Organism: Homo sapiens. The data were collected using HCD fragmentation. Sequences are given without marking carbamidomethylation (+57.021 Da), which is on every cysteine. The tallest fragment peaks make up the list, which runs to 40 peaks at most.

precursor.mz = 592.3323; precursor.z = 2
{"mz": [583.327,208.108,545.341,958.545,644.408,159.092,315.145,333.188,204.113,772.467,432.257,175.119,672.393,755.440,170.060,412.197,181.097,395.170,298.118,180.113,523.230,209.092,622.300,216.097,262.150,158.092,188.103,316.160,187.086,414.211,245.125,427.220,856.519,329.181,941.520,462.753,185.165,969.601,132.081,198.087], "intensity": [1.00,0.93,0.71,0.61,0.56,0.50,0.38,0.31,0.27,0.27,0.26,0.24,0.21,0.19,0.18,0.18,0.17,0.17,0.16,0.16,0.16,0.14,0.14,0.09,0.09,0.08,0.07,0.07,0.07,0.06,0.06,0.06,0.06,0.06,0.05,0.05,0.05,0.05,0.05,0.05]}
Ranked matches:
- QPWQVLVASR	almost certain, 99%
Modified residues: none; Formula: C54H86N16O14; Theoretical neutral mass: 1182.6509 Da; Mass error: -0.8 ppm; Explained intensity: 80%; Cleavages seen: 8 of 9; Order taken from the database: Q1-P2
Ion assignments:
- y1-NH3, 158.092
- W immonium, 159.092
- y1, 175.119
- b2-H2O, 208.108
- b2-NH3, 209.092
- y2-NH3, 245.125
- y2, 262.150
- int WQ, 315.145
- y3-NH3, 316.160
- y3, 333.188
- b3-NH3, 395.170
- b3, 412.197
- int WQV, 414.211
- y4, 432.257
- b4-NH3, 523.230
- y5, 545.341
- precursor-H2O++, 583.327
- b5-NH3, 622.300
- y6, 644.408
- y7-NH3, 755.440
- y7, 772.467
- y8-NH3, 941.520
- y8, 958.545